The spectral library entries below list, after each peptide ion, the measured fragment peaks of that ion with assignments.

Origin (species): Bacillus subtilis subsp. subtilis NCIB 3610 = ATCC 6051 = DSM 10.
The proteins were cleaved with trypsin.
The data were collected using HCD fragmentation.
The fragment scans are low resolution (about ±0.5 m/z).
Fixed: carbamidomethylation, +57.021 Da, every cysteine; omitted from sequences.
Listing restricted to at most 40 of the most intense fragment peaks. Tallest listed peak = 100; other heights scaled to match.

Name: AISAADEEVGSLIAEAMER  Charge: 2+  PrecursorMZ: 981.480
mz 230.1 abund 11
mz 245.1 abund 7
mz 254.1 abund 20 "b3-H2O"
mz 272.1 abund 16 "b3"
mz 301.2 abund 16
mz 304.1 abund 9 "y2"
mz 325.2 abund 23 "b4-H2O"
mz 326.3 abund 7
mz 343.2 abund 10 "b4"
mz 345.1 abund 15
mz 374.1 abund 10
mz 414.2 abund 9 "b5"
mz 435.2 abund 12 "y3"
mz 445.1 abund 9
mz 456.2 abund 9
mz 474.2 abund 7
mz 506.2 abund 30 "y4"
mz 507.2 abund 13 "y4 iso1"
mz 527.2 abund 7
mz 529.2 abund 9 "b6"
mz 585.2 abund 10
mz 603.2 abund 8
mz 635.2 abund 15 "y5"
mz 636.3 abund 8 "y5 iso1"
mz 674.1 abund 7
mz 706.2 abund 40 "y6"
mz 707.2 abund 22 "y6 iso1"
mz 787.3 abund 10 "b8"
mz 819.4 abund 26 "y7"
mz 820.5 abund 22
mz 932.4 abund 14 "y8"
mz 933.5 abund 12
mz 1019.4 abund 17 "y9"
mz 1020.7 abund 25
mz 1076.4 abund 68 "y10"
mz 1077.5 abund 100
mz 1078.7 abund 21
mz 1175.6 abund 31 "y11"
mz 1176.6 abund 50
mz 1177.7 abund 12
Estimated confidence: confident, 99%

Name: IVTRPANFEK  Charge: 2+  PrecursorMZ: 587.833
mz 213.1 abund 23 "b2"
mz 215.2 abund 89
mz 227.2 abund 35
mz 258.2 abund 30
mz 276.1 abund 19 "y2"
mz 288.2 abund 35
mz 356.1 abund 35
mz 417.2 abund 17
mz 423.3 abund 14 "y3"
mz 436.3 abund 15
mz 470.2 abund 18 "b4"
mz 501.6 abund 31
mz 507.6 abund 100
mz 531.3 abund 17 "y9^2"
mz 546.2 abund 20
mz 570.2 abund 15
mz 579.1 abund 44 "prec-H2O^2"
mz 583.3 abund 21
mz 617.2 abund 39
mz 638.7 abund 35
mz 647.7 abund 24
mz 703.3 abund 26
mz 705.1 abund 17 "y6"
mz 712.3 abund 41
mz 745.3 abund 30
mz 752.3 abund 63 "b7"
mz 753.3 abund 23 "b7 iso1"
mz 760.7 abund 60
mz 871.4 abund 47
mz 872.5 abund 18
mz 874.3 abund 46
mz 899.7 abund 42
mz 962.4 abund 41 "y8"
mz 963.6 abund 16 "y8 iso1"
mz 1000.5 abund 38
mz 1001.5 abund 16
mz 1002.4 abund 24
mz 1028.5 abund 49 "b9"
mz 1029.6 abund 16 "b9 iso1"
mz 1165.7 abund 19
Estimated confidence: confident, 99%

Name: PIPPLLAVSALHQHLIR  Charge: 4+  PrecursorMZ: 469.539
mz 211.2 abund 10 "b2"
mz 243.3 abund 5
mz 251.1 abund 8
mz 288.1 abund 6 "y2"
mz 308.2 abund 43 "b3"
mz 309.3 abund 7
mz 316.3 abund 8 "b6^2"
mz 352.0 abund 6
mz 356.2 abund 16
mz 392.1 abund 5
mz 393.1 abund 7
mz 401.1 abund 9 "y3"
mz 402.4 abund 27 "y6^2"
mz 405.2 abund 12 "b4"
mz 409.1 abund 5
mz 421.2 abund 15
mz 441.2 abund 7
mz 451.4 abund 8
mz 459.0 abund 15 "y7^2"
mz 460.6 abund 11
mz 492.3 abund 9 "b14^3"
mz 494.3 abund 17 "y8^2"
mz 518.2 abund 29 "b5"
mz 519.3 abund 6 "b5 iso1"
mz 523.4 abund 6 "y14^3"
mz 538.1 abund 100 "y4 or y9^2"
mz 555.8 abund 32 "y15^3"
mz 587.3 abund 27 "y10^2"
mz 588.0 abund 20
mz 622.8 abund 28 "y11^2"
mz 623.5 abund 16
mz 631.4 abund 16 "b6"
mz 632.4 abund 9 "b6 iso1"
mz 666.3 abund 24 "y5"
mz 667.4 abund 6 "y5 iso1"
mz 679.6 abund 14 "y12^2"
mz 702.4 abund 19 "b7"
mz 803.3 abund 18 "y6"
mz 804.3 abund 6 "y6 iso1"
mz 1074.5 abund 6 "y9"
Estimated confidence: confident, 99%

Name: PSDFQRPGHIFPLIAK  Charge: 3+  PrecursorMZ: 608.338
mz 211.1 abund 32
mz 218.2 abund 54 "y2"
mz 249.1 abund 14
mz 300.1 abund 18 "b3"
mz 324.3 abund 17
mz 331.2 abund 21 "y3"
mz 358.2 abund 13
mz 419.3 abund 19
mz 428.6 abund 12
mz 449.5 abund 13
mz 463.4 abund 24
mz 498.1 abund 44 "y9^2"
mz 512.1 abund 87 "b9^2"
mz 520.0 abund 16
mz 541.3 abund 33 "y5"
mz 542.3 abund 15 "y5 iso1"
mz 550.0 abund 14
mz 554.6 abund 29
mz 568.6 abund 45 "b10^2"
mz 579.8 abund 12
mz 593.6 abund 27
mz 603.1 abund 14
mz 628.1 abund 17
mz 642.2 abund 89 "b11^2"
mz 655.0 abund 16
mz 688.3 abund 13 "y6"
mz 689.3 abund 28 "y12^2"
mz 690.7 abund 30 "b12^2"
mz 698.7 abund 27
mz 733.2 abund 27
mz 747.3 abund 44 "b13^2"
mz 755.3 abund 13
mz 762.9 abund 35 "y13^2"
mz 820.4 abund 42 "y14^2"
mz 855.0 abund 12
mz 864.0 abund 100
mz 940.4 abund 11
mz 1022.4 abund 11 "b9"
mz 1185.5 abund 12
mz 1186.5 abund 16
Estimated confidence: confident, 99%

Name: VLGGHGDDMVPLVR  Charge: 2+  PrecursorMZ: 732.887
mz 213.1 abund 12 "b2"
mz 234.1 abund 11
mz 252.1 abund 20 "b3-H2O"
mz 310.2 abund 13
mz 337.2 abund 10
mz 424.2 abund 10
mz 425.2 abund 10
mz 436.2 abund 24 "a5"
mz 437.2 abund 13
mz 464.2 abund 15 "b5"
mz 467.2 abund 21 "y4-NH3"
mz 468.2 abund 10
mz 484.3 abund 71 "y4"
mz 485.2 abund 33
mz 521.2 abund 11 "b6"
mz 570.1 abund 74 "y10^2"
mz 571.0 abund 12
mz 581.3 abund 33
mz 583.3 abund 11 "y5"
mz 598.7 abund 18 "y11^2"
mz 609.8 abund 12
mz 618.5 abund 18
mz 627.2 abund 72 "y12^2"
mz 674.9 abund 12
mz 683.9 abund 40
mz 714.4 abund 28 "y6"
mz 715.5 abund 52
mz 724.5 abund 39
mz 751.3 abund 10 "b8"
mz 829.3 abund 22 "y7"
mz 830.4 abund 22
mz 883.1 abund 13
mz 931.5 abund 11
mz 944.3 abund 10 "y8"
mz 945.4 abund 18
mz 982.6 abund 22
mz 1001.4 abund 40 "y9"
mz 1002.4 abund 100
mz 1003.6 abund 26
mz 1139.5 abund 11
Estimated confidence: confident, 99%

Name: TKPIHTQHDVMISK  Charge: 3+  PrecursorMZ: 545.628
mz 212.2 abund 18
mz 216.3 abund 9
mz 230.1 abund 28 "b2"
mz 234.2 abund 39 "y2"
mz 239.1 abund 6
mz 271.2 abund 7
mz 279.2 abund 7
mz 347.2 abund 12 "y3"
mz 348.2 abund 11
mz 415.2 abund 17 "y7^2"
mz 416.2 abund 9
mz 464.9 abund 28
mz 469.4 abund 17 "y12^3"
mz 478.1 abund 10 "y4"
mz 512.1 abund 9 "y13^3"
mz 516.1 abund 5
mz 527.3 abund 15
mz 528.2 abund 9
mz 530.2 abund 36 "y9^2 or b9^2"
mz 536.8 abund 9
mz 539.8 abund 7 "prec-H2O^3"
mz 577.3 abund 15 "y5 or b5"
mz 579.3 abund 5 "b10^2"
mz 586.9 abund 5
mz 589.5 abund 22 "y10-H2O^2"
mz 598.4 abund 54 "y10^2"
mz 655.0 abund 11 "y11^2"
mz 659.8 abund 6
mz 692.3 abund 8 "y6"
mz 694.5 abund 37 "y12-H2O^2"
mz 703.2 abund 75
mz 703.8 abund 100 "y12^2"
mz 829.4 abund 16 "y7"
mz 928.8 abund 12
mz 1058.5 abund 10 "y9 or b9"
mz 1059.4 abund 20
mz 1060.6 abund 9
mz 1172.6 abund 9
mz 1173.6 abund 6
mz 1195.6 abund 6 "y10"
Estimated confidence: confident, 99%